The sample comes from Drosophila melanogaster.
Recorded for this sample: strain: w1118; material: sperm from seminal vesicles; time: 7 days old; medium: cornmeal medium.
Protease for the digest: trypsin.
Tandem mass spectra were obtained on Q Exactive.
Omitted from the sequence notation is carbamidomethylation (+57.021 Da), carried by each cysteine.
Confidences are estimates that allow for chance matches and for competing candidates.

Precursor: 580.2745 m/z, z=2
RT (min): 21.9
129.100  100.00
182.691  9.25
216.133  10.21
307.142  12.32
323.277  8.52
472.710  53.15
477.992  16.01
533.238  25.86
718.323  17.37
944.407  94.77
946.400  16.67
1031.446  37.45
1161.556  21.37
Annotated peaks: 307.142 (y2 +CK); 533.238 (y4 +PE); 718.323 (y6 +AN); 944.407 (y8 +PE); 472.710 (y8^2); 1031.446 (y9 +S); 216.133 (b2 +KS); 129.100 (y1-H2O)
Ranked matches:
1. KSPEANPECK (0.99)
PTMs: only the fixed ones; Elemental formula: C47H78N14O18S; Error: +0.5 ppm; Bond coverage: 5 of 9; Residues the ladder does not order: P3-E4, A5-N6, P7-E8, C9-K10